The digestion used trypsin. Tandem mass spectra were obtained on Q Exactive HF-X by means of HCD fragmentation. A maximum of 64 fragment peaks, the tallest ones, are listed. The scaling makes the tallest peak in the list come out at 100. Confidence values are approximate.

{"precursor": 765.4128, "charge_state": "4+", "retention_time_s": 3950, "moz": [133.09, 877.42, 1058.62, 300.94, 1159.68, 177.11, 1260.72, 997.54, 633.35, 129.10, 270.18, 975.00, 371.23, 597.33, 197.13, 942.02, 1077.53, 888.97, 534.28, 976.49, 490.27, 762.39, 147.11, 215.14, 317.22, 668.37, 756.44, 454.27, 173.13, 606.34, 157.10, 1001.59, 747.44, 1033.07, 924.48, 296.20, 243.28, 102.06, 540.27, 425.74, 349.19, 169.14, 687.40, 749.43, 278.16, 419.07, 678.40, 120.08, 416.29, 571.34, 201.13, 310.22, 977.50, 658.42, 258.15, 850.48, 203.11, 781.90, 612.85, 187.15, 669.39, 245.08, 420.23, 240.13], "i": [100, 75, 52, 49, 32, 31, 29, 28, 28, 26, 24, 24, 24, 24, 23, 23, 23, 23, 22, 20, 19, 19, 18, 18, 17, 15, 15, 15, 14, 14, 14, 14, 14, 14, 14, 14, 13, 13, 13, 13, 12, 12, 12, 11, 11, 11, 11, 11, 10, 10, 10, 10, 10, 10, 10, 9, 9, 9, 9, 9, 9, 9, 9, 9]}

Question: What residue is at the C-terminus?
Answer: That is lysine (K).

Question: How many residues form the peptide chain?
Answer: Residue count: 29.

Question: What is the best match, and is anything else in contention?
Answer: VPVIDGSVTELTATLEKEVTVDEVNAAMK
Conf.: 99%

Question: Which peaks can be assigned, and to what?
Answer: 147.11 (y1), 278.16 (y2), 349.19 (y3), 420.23 (y4), 534.28 (y5), 633.35 (y6), 762.39 (y7), 877.42 (y8), 976.49 (y9), 1077.53 (y10), 781.90 (y14++), 888.97 (y16++), 924.48 (y17++), 975.00 (y18++), 197.13 (b2), 296.20 (b3), 668.37 (b7), 997.54 (b10), 942.02 (b18++), 129.10 (y1-H2O), 749.43 (b8-H2O), 850.48 (b9-H2O), 1033.07 (b20-H2O++), 169.14 (a2), 310.22 (internal-PVI), 102.06 (imm E)
Likely also present: GVLTTGTEIEIVGLK (2+), giving 157.10 (b2), 270.18 (b3), 317.22 (y3), 371.23 (b4), 658.42 (y6), 1058.62 (y10), 1159.68 (y11), 1260.72 (y12)